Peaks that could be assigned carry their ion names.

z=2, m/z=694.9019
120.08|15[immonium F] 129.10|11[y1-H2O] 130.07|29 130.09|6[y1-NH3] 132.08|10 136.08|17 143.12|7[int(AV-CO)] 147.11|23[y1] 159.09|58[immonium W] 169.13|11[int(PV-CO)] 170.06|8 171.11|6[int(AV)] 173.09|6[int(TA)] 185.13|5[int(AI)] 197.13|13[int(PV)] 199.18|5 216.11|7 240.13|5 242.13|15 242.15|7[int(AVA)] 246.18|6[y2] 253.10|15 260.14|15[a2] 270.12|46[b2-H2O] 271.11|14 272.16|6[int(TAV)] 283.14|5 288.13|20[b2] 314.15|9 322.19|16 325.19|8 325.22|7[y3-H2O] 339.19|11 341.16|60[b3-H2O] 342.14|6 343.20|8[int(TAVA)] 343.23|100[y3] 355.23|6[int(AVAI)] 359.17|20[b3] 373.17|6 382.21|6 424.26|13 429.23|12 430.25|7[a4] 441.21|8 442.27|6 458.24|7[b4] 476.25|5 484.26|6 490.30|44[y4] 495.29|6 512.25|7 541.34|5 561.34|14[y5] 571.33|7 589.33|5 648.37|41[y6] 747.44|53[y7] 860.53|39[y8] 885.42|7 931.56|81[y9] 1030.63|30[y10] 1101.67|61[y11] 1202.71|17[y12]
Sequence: WTAVAIVSAFPVK 99%
Chemical formula: C68H105N15O16 | Explained intensity: 75% | Bond coverage: 12 of 12 | Measured neutral mass: 1387.789 Da | Residues whose order the peaks leave open: none

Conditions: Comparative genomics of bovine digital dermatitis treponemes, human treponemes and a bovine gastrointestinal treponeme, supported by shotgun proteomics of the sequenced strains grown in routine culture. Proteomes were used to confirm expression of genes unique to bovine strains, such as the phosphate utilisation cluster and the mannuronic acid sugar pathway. Recorded for this sample: organism: Treponema phagedenis; material: cell pellet. Cleaved with trypsin. Instrument for these spectra: Q Exactive.